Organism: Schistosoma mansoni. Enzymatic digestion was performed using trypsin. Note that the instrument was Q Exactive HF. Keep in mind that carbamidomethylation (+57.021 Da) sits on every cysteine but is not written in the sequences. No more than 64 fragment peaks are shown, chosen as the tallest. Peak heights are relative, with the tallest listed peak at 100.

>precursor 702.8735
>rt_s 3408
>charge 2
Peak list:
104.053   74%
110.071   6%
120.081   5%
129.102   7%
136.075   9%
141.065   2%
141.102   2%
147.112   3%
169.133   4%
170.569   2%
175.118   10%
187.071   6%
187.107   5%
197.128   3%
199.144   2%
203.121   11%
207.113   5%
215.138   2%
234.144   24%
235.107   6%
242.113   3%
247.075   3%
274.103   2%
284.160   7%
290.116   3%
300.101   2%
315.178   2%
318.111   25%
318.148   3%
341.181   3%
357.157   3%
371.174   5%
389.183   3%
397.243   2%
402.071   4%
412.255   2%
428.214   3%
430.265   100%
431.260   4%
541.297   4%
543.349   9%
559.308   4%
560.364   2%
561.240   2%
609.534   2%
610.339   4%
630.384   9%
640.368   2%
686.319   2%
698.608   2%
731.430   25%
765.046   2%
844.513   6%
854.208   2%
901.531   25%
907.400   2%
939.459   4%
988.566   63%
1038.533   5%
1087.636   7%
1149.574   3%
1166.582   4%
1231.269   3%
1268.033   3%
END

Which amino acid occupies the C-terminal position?
Lysine (K)

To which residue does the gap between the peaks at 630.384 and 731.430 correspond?
Gap 101.046: threonine (T), residue mass 101.048.

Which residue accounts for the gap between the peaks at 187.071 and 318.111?
The difference is 131.040, which corresponds to methionine (M), residue mass 131.040.

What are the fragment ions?
mz,ion
147.11,y1 +K
234.14,y2 +S
430.27,y4 +PV
543.35,y5 +L
630.38,y6 +S
731.43,y7 +T
844.51,y8 +L
901.53,y9 +G
988.57,y10 +S
1087.64,y11 +V
187.07,b2 +AD
318.11,b3 +M
129.10,y1-H2O
412.26,y4-H2O
300.10,b3-H2O
290.12,a3
169.13,internal PV-CO
187.11,internal VS
197.13,internal PV
215.14,internal LT
247.08,internal DM
284.16,internal PVS
318.15,internal MVS
397.24,internal SLPV
104.05,imm. M

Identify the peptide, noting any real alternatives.
ADMVSGLTSLPVSK
Assignment confidence: 99%

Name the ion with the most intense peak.
Peak m/z 430.265 -> y4: the last 4 residues (PVSK), charge 1+.

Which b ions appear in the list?
b2 and b3.